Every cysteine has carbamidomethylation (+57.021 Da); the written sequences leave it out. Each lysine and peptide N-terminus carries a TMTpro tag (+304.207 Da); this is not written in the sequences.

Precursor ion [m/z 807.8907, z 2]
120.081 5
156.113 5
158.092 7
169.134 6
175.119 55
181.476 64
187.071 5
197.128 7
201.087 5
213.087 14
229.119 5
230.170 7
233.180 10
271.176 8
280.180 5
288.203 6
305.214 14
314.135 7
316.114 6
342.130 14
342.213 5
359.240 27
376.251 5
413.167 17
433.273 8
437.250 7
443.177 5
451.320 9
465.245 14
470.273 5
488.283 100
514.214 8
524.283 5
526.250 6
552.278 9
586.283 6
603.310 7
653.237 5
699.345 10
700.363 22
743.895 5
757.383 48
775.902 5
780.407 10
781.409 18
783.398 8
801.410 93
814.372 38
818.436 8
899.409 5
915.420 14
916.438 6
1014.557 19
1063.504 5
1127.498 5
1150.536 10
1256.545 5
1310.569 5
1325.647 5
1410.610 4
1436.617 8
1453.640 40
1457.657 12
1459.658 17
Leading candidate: CSFDTPDEAIR
Match confidence: 99%
Other candidates: none
Modifications: only the fixed ones | Calculated monoisotopic mass: 1613.7680 Da | Mass error: -0.7 ppm | Bonds covered: 10 of 10 | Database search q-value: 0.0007 | Organism: Mus musculus | Termini: one end was not made by the enzyme
What each peak is: 175.119 is y1 | 288.203 is y2 | 359.240 is y3 | 488.283 is y4 | 603.310 is y5 | 700.363 is y6 | 801.410 is y7 | 916.438 is y8 | 1063.504 is y9 | 1150.536 is y10 | 465.245 is b1 | 552.278 is b2 | 699.345 is b3 | 814.372 is b4 | 915.420 is b5 | 1127.498 is b7 | 1256.545 is b8 | 158.092 is y1-NH3 | 271.176 is y2-NH3 | 342.213 is y3-NH3 | 470.273 is y4-H2O | 586.283 is y5-NH3 | 783.398 is y7-H2O | 899.409 is y8-NH3 | 437.250 is a1 | 524.283 is a2 | 201.087 is internal-EA | 213.087 is internal-PD | 314.135 is internal-DTP | 316.114 is internal-DEA | 342.130 is internal-PDE | 413.167 is internal-PDEA | 443.177 is internal-TPDE | 526.250 is internal-PDEAI | 120.081 is imm(F) | 305.214 is intact tag

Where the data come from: The study's record names Homo sapiens and Mus musculus. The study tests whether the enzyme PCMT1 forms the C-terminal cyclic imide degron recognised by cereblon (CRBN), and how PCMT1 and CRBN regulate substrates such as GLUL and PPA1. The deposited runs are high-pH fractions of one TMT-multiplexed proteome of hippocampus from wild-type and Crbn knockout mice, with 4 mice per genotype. Conditions of this sample: run type: fraction series; material: hippocampus; tmt channels: wild type and Crbn knockout mice (4 each); fraction: 10. The proteins had been digested by trypsin. Spectra from Orbitrap Eclipse, fragmentation method HCD.